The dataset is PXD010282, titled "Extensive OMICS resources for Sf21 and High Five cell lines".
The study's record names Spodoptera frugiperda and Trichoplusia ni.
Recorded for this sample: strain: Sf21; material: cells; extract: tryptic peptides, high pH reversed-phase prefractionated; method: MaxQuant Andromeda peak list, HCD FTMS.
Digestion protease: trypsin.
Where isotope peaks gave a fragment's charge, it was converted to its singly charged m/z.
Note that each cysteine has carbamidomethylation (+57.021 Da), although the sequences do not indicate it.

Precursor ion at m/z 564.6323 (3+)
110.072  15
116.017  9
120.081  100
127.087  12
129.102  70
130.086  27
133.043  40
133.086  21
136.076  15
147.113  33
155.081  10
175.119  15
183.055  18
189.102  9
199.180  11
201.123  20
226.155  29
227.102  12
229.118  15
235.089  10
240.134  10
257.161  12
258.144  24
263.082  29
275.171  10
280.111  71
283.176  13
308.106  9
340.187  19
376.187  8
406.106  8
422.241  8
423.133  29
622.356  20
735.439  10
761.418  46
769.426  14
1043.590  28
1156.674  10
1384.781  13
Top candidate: CFDLLGPKPELFQK
ID confidence: 0.99
PTMs: only the fixed ones
Monoisotopic mass: 1690.8753 Da
Error: -0.1 ppm
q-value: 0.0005
Species: Spodoptera frugiperda
Specificity: one end was not made by the enzyme
Identified fragments: {"immonium F": 120.081, "int(GP-CO)": 127.087, "y1-H2O+": 129.102, "y1-NH3+": 130.086, "a1+": 133.043, "y1+": 147.113, "int(GP)": 155.081, "int(DL-CO)": 201.123, "int(PK)": 226.155, "int(PE)": 227.102, "int(DL)": 229.118, "y2-H2O+": 257.161, "y2-NH3+": 258.144, "y2+": 275.171, "a2+": 280.111, "int(GPK)": 283.176, "b2+": 308.106, "int(PEL)": 340.187, "int(FDL)": 376.187, "y3+": 422.241, "b3+": 423.133, "y6+": 761.418, "y9+": 1043.590, "y10+": 1156.674, "y12+": 1384.781}